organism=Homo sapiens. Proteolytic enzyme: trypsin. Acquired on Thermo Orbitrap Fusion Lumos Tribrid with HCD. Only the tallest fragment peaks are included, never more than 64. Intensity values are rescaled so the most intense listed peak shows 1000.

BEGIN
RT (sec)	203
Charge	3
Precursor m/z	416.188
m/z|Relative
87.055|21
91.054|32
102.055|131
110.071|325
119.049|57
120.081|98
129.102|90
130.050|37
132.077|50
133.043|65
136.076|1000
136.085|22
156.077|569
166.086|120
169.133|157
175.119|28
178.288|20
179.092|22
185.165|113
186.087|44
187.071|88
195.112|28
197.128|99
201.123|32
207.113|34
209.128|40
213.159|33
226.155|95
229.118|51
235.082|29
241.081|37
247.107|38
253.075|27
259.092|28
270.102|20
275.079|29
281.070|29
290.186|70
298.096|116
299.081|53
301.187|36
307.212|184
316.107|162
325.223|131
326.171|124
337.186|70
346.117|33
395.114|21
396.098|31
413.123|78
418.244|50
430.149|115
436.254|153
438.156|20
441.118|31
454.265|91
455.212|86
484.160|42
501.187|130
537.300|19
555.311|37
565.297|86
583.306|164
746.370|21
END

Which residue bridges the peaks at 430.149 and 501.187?
They sit 71.038 apart, and that matches alanine (A) (residue mass 71.037).

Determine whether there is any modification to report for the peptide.
Yes, this peptide has carbamidomethylation on C9.

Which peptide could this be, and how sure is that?
1. KPVEEYANC[+57.0215]H: 99%

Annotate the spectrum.
* 136.076 = Y immonium
* 156.077 = y1
* 110.071 = H immonium
* 307.212 = b3-H2O
* 583.306 = b5
* 316.107 = y2
* 169.133 = int PV-CO
* 436.254 = b4-H2O
* 102.055 = E immonium
* 325.223 = b3
* 501.187 = y4
* 326.171 = int PVE
* 298.096 = y2-H2O
* 430.149 = y3
* 197.128 = int PV
* 226.155 = b2
* 454.265 = b4
* 455.212 = int PVEE
* 565.297 = b5-H2O
* 413.123 = y3-NH3
* 133.043 = C(cam) immonium
* 229.118 = int VE
* 186.087 = int AN
* 484.160 = y4-NH3
* 209.128 = b2-NH3
* 241.081 = int EE-H2O
* 555.311 = a5
* 346.117 = int ANC[+57.0215]
* 201.123 = int VE-CO
* 275.079 = int NC[+57.0215]
* 259.092 = int EE
* 87.055 = N immonium
* 746.370 = b6

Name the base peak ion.
That's Y immonium at m/z 136.076, in other words the immonium ion of tyrosine.

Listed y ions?
y1, y2, y3 and y4.

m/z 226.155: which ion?
That peak, m/z 226.155, is b2: the first 2 residues (KP), charge 1+.